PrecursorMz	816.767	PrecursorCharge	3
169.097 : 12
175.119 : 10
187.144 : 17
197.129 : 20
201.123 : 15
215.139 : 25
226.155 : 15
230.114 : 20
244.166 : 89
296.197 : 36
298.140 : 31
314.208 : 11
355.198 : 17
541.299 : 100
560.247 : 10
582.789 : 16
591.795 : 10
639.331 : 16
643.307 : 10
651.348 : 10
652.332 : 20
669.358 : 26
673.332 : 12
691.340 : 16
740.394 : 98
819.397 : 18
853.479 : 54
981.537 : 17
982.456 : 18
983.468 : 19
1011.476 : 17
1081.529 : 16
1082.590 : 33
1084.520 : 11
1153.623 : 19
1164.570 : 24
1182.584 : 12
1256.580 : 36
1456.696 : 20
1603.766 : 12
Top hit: SAFGSQLQYVTLATQIAQPAQ[+0.9840]PK
Est. probability: 95%
Elemental formula: C110H174N28O35 | Theoretical neutral mass: 2447.2696 Da | From protein: Adenylyl cyclase-associated protein (capt, Q9VPX6) | Location: 396-418 | Neutral mass: 2447.279 Da | Stretches of unproven order: S1-L7, P19-Q21, P22-K23
Fragment ions: 541.299 y(5); 740.394 y(7); 244.166 y(2); 853.479 y(8); 296.197 internal VTL-H2O; 1082.590 y(10); 298.140 internal PAQ[+0.9840]; 669.358 y(6); 215.139 internal TL; 1164.570 b(11)-H2O; 197.129 internal TL-H2O; 652.332 y(6)-NH3; 230.114 internal TQ; 983.468 b(9) iso1; 1153.623 y(11); 819.397 b(8); 982.456 b(9); 981.537 y(9); 187.144 internal TL-CO; 355.198 y(3)-H2O; 1081.529 b(10); 691.340 b(7); 226.155 y(2)-H2O; 201.123 internal VT; 169.097 internal PA; 673.332 b(7)-H2O; 1182.584 b(11); 314.208 internal VTL; 560.247 b(6)-H2O

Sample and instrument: Source organism: Drosophila melanogaster. Sample conditions: strain: S2R+; material: cells; genotype: control knockdown (lacZ dsRNA). The enzyme used for digestion was trypsin. Instrument used: Q Exactive Plus. Fragmentation used: HCD.